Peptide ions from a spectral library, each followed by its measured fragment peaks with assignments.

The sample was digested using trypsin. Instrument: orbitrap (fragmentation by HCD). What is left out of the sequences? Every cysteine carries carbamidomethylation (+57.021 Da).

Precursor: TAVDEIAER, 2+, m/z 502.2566
129.102 [16]
141.102 [10]
145.097 [51] a2
147.113 [9]
149.045 [39]
159.113 [13]
167.056 [30]
169.098 [9]
169.134 [7]
173.092 [44] b2
173.129 [9]
175.119 [12] y1
185.165 [58]
187.108 [11]
197.129 [6]
199.181 [8]
200.140 [7]
201.124 [13]
213.160 [12]
221.085 [7]
226.461 [14]
239.094 [12]
276.156 [7]
281.051 [28]
299.062 [100]
344.977 [29]
359.029 [21]
375.199 [9] y3
415.036 [57]
488.281 [10] y4
577.319 [87]
593.249 [17]
617.320 [19] y5
676.387 [20]
706.333 [11]
732.352 [56] y6
739.330 [9]
778.380 [6]
819.421 [14]
831.422 [43] y7
Est. probability: 0.99

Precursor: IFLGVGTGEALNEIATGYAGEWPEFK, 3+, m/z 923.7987
120.081 [23] immonium F
133.060 [74]
136.076 [41] immonium Y
187.071 [22] internal GE
197.130 [17]
204.098 [36]
226.451 [56]
227.101 [20] internal PE
233.166 [34] a2
244.095 [20] internal NE
261.161 [45] b2
275.133 [29]
299.173 [19] internal ALN
357.174 [17]
374.246 [18] b3
520.277 [100] y4
529.250 [15]
530.333 [24] b5
651.337 [35]
706.350 [36] y5
747.373 [16]
892.427 [49] y7
893.410 [35]
915.407 [26]
945.507 [24] b10
963.466 [52] y8
1043.494 [18]
1058.598 [18] b11
1126.495 [18]
1127.536 [23]
1183.537 [26] y10
1184.531 [26] y10 13C
1205.679 [17]
1248.601 [16]
1284.584 [34] y11
1285.609 [28]
1286.557 [16]
1301.679 [27] b13
1355.644 [42] y12
1356.630 [17]
Est. probability: 0.99

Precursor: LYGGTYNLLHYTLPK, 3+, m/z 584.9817
120.081 [7]
129.102 [12] y1-H2O
136.076 [100] immonium Y
147.113 [14] y1
169.134 [15]
187.145 [9]
199.181 [7]
217.137 [11]
226.156 [11] y2-H2O
226.461 [16]
233.132 [53]
244.165 [61] y2
249.160 [57] a2
261.126 [8]
261.156 [8]
277.154 [8] b2
364.135 [12]
390.198 [5]
458.293 [6] y4
553.290 [11]
621.364 [9] y5
628.330 [6]
631.352 [6] y10²⁺
631.856 [8] y10²⁺ 13C
707.371 [28]
729.896 [7] y13-H2O²⁺
738.891 [17] y13²⁺
739.396 [17] y13²⁺ 13C
758.418 [12] y6
806.439 [12]
820.424 [10] y14²⁺
871.502 [12] y7
886.553 [7]
909.442 [38]
1022.553 [6]
1032.515 [8]
1098.634 [6] y9
1120.541 [8]
1215.610 [9]
1233.627 [9]
Est. probability: 0.99